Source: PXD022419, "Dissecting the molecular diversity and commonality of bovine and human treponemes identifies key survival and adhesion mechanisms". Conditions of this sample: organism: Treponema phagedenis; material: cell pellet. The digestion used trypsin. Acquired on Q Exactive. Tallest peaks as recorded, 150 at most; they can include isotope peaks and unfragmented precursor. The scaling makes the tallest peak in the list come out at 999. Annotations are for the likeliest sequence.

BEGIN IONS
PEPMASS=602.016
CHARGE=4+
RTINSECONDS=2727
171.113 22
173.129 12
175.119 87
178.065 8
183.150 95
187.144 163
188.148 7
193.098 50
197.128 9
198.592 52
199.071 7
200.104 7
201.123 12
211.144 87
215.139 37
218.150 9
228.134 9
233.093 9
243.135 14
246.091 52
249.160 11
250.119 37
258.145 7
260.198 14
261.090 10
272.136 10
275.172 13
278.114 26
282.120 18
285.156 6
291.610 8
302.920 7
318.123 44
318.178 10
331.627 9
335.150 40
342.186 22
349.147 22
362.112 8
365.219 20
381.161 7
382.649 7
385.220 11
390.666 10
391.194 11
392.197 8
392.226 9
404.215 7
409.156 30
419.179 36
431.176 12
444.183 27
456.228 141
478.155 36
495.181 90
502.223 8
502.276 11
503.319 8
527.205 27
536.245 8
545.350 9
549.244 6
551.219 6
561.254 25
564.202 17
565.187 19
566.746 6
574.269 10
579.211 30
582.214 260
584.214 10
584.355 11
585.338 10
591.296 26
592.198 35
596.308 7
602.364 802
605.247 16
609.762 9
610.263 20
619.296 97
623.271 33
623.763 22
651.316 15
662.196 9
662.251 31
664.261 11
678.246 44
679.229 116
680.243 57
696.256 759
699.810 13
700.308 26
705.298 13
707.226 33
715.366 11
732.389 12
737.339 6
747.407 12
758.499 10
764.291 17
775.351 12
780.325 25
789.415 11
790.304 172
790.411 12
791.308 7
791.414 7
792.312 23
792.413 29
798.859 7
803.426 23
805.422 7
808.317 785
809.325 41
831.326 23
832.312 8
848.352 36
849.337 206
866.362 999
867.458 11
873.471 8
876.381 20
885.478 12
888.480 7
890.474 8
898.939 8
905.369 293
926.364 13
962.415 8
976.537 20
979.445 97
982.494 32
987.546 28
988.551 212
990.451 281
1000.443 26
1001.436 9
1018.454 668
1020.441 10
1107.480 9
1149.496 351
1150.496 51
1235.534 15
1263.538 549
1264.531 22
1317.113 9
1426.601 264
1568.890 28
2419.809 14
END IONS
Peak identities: 175.12 y1 +R; 335.15 y2 +C[Carbamidomethyl]; 495.18 y3 +C[Carbamidomethyl]; 582.21 y4 +S; 291.61 y4 2+; 696.26 y5 +N; 866.36 y7 +GI; 979.45 y8 +L; 282.12 b3 +SGH; 419.18 b4 +H; 579.21 b5 +C[Carbamidomethyl]; 808.32 b7 +TQ; 905.37 b8 +P; 1018.45 b9 +L; 1149.50 b10 +M; 1263.54 b11 +N; 1426.60 b12 +Y; 798.86 b14 2+ +LG; 318.12 y2-NH3; 478.16 y3-NH3; 564.20 y4-H2O; 565.19 y4-NH3; 678.25 y5-H2O; 679.23 y5-NH3; 792.31 y6-NH3; 848.35 y7-H2O; 849.34 y7-NH3; 962.42 y8-NH3; 662.25 b6-H2O; 331.63 b6-H2O 2+; 790.30 b7-H2O; 444.18 b8-H2O 2+; 1000.44 b9-H2O; 623.27 b11-H2O 2+; 623.76 b11-NH3 2+; 705.30 b12-NH3 2+; 551.22 a5; 780.33 a7; 171.11 internal-LG; 183.15 internal-PL-CO; 211.14 internal-PL; 228.13 internal-IN; 246.09 internal-MN; 250.12 internal-NY-CO; 278.11 internal-NY; 285.16 internal-GIN; 342.19 internal-PLM; 362.11 internal-NSC[Carbamidomethyl]; 409.16 internal-MNY; 456.23 internal-PLMN; 527.21 internal-HC[Carbamidomethyl]TQ; 619.30 internal-PLMNY; 791.31 b7-H2O M+1; 809.33 b7 M+1; 1150.50 b10 M+1; 1264.53 b11 M+1
Candidates, best first:
1. SGHHC[Carbamidomethyl]TQPLMNYLGINSC[Carbamidomethyl]C[Carbamidomethyl]R, very high
Mods: carbamidomethylation on C5, carbamidomethylation on C18 and carbamidomethylation on C19; Theoretical neutral mass: 2404.0293 Da; Intensity explained: 72%; Cleavages seen: 16 of 19; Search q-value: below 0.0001; Residues the ladder does not order: S1-H3, T6-Q7